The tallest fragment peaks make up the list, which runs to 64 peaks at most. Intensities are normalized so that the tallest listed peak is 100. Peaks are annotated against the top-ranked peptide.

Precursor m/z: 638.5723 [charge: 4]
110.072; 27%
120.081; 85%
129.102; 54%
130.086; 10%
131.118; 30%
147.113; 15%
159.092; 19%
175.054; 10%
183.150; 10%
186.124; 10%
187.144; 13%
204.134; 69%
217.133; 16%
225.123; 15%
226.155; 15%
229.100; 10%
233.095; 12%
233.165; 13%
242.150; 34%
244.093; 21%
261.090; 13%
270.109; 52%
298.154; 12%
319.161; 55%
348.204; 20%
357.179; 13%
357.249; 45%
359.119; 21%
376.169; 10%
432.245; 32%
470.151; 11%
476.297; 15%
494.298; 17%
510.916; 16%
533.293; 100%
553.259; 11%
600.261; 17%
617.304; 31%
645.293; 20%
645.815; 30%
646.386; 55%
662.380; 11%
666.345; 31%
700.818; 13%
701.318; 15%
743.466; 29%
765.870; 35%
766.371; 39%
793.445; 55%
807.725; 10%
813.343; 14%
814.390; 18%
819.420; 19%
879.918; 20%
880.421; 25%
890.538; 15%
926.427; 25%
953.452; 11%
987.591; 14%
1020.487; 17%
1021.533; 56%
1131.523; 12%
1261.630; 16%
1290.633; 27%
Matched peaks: y1 +K at 147.113, y2 +G at 204.134, y3 +D at 319.161, y4 +L at 432.245, y5 +T at 533.293, y7 +FL at 793.445, y9 +PM at 1021.533, y12 +PGD at 1290.633, y15++ +PLH at 819.420, b2 +LQ at 242.150, b3 +D at 357.179, b5 +QD at 600.261, b10 at 1261.630, b13++ +PGD at 765.870, b13+++ at 510.916, b14++ +P at 814.390, b15++ +M at 879.918, b16++ +F at 953.452, y1-H2O at 129.102, y1-NH3 at 130.086, y2-H2O at 186.124, b2-NH3 at 225.123, int. KP at 226.155, int. PM at 229.100, int. QD at 244.093, int. PGD at 270.109, int. PLH at 348.204, int. DQD at 359.119, int. PMF at 376.169, int. KPLH at 476.297, int. PLHPGD at 617.304, Imm-H at 110.072, Imm-F at 120.081, Imm-W at 159.092, b13++ 13C at 766.371, b15++ 13C at 880.421
Candidate: LQDQDWKPLHPGDPMFLTLDGK - 99%
Modified residues: none; Calculated mass: 2550.2577 Da; Measured neutral mass: 2550.260 Da; Order taken from the database: L1-Q2, Q4-D5, W6-K7, P8-H10, P11-D13

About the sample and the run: Source species: Homo sapiens. Fragmented by HCD.